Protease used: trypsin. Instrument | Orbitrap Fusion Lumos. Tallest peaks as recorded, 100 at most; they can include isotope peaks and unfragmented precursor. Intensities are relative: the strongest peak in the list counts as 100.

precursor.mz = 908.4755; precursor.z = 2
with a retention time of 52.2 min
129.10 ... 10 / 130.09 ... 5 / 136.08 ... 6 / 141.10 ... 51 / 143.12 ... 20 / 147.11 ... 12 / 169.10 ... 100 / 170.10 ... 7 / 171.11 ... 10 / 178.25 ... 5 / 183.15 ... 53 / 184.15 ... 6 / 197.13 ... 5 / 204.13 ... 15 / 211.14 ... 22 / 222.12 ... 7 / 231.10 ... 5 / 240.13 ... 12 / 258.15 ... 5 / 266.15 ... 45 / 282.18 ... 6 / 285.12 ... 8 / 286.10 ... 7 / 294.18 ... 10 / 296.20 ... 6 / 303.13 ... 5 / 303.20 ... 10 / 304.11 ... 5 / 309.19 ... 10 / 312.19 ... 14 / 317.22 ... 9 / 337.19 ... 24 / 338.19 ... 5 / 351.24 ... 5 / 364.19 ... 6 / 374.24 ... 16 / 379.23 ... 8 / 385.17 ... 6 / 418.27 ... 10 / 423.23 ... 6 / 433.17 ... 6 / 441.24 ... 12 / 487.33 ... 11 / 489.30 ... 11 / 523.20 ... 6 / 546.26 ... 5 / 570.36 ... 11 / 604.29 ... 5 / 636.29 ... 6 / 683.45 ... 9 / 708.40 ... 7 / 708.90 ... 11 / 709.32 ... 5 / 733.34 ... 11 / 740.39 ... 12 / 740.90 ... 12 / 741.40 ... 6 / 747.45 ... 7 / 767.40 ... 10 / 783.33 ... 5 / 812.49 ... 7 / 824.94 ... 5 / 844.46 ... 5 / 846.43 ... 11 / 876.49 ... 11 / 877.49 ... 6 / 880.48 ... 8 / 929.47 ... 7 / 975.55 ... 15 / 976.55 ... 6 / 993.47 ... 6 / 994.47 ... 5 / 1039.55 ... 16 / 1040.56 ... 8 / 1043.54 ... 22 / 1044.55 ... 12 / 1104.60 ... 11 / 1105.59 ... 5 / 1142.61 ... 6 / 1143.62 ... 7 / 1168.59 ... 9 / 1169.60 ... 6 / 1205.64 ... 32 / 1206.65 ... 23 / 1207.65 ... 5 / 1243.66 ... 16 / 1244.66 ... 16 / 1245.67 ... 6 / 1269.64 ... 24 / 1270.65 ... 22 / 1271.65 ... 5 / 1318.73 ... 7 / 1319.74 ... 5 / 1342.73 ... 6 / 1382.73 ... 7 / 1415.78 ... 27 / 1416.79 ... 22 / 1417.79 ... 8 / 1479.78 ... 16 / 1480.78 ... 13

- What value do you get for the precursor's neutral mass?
  First m/z − 1.00728, then × 2: 1814.936 Da.

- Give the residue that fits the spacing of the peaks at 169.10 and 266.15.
  The residue mass of proline (P) is 97.05, which matches the gap of 97.05.

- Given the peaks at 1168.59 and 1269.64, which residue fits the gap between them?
  They sit 101.05 apart, and that matches threonine (T) (residue mass 101.05).

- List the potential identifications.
  1. PAPAPITEYELM[Oxidation]IAGVK (90%)

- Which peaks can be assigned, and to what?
  129.10: y1-H2O; 130.09: y1-NH3; 136.08: imm Y; 141.10: a2; 147.11: y1; 169.10: b2; 170.10: b2 M+1; 240.13: APA internal; 266.15: b3; 282.18: API internal; 294.18: PIT-H2O internal; 303.20: y3; 309.19: a4; 312.19: PIT internal; 337.19: b4; 338.19: b4 M+1; 374.24: y4; 379.23: PAPI internal; 441.24: PITE internal; 487.33: y5; 523.20: TEYE internal; 570.36: y6-CH4SO; 683.45: y7-CH4SO; 708.40: y13-CH4SO++; 708.90: y13-CH4SO++ M+1; 733.34: PITEYE internal; 740.39: y13++; 740.90: y13++ M+1; 741.40: y13++ M+2; 747.45: y7; 767.40: y14-NH3++; 812.49: y8-CH4SO; 876.49: y8; 877.49: y8 M+1; 975.55: y9-CH4SO; 976.55: y9-CH4SO M+1; 1039.55: y9; 1040.56: y9 M+1; 1104.60: y10-CH4SO; 1105.59: y10-CH4SO M+1; 1168.59: y10; 1169.60: y10 M+1; 1205.64: y11-CH4SO; 1206.65: y11-CH4SO M+1; 1207.65: y11-CH4SO M+2; 1269.64: y11; 1270.65: y11 M+1; 1271.65: y11 M+2; 1318.73: y12-CH4SO; 1319.74: y12-CH4SO M+1; 1382.73: y12; 1415.78: y13-CH4SO; 1416.79: y13-CH4SO M+1; 1417.79: y13-CH4SO M+2; 1479.78: y13; 1480.78: y13 M+1

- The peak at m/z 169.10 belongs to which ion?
  The ion observed at m/z 169.10 is b2. It represents the first 2 residues (PA), charge 1+.

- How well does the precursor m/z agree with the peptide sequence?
  The theoretical m/z is 908.4817, which gives an error of -6.8 ppm.

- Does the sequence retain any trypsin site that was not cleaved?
  Missed sites: 0.